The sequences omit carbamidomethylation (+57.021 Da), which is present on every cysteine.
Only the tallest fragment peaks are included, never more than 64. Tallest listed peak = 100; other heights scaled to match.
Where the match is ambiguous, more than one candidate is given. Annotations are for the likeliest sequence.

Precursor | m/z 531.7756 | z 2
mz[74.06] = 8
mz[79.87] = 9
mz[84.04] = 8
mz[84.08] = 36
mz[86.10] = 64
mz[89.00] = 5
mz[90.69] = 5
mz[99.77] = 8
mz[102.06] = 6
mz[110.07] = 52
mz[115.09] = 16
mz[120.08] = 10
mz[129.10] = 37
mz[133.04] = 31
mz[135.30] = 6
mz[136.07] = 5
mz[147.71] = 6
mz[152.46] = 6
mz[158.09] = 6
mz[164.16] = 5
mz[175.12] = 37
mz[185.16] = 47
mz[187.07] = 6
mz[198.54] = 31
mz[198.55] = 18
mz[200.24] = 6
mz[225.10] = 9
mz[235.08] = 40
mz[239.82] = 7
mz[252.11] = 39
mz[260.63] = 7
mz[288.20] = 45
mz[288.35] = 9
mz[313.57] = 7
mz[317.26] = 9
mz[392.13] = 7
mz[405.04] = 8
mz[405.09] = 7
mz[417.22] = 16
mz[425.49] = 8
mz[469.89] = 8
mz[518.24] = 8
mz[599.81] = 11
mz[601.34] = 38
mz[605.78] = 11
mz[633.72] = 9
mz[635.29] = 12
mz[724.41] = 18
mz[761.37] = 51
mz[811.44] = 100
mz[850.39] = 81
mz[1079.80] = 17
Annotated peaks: 175.12 [y1+] | 288.20 [y2+] | 724.41 [y6+] | 811.44 [y7+] | 252.11 [b2+] | 158.09 [y1-NH3+] | 235.08 [b2-NH3+] | 84.04 [imm. E-H2O] | 86.10 [imm. L/I] | 102.06 [imm. E] | 110.07 [imm. H]
Top hit: NHSGHLELR [very strong]
Modified residues: none
Formula: C44H71N17O14
Calculated mass: 1061.5366 Da
Share of listed intensity explained: 39%
Bonds covered: 4 of 8
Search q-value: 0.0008
Protein: Titin (A0A5K4F423)
Protein positions: 8224-8232
Organism: Schistosoma mansoni
Neutral mass: 1061.537 Da
Order not fixed by the main ion series: N1-H2, G4-E7

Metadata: The specimen is from Schistosoma mansoni. The sample: material: esophageal fragment; time: adult, 45 days after mouse infection. The digestion used trypsin.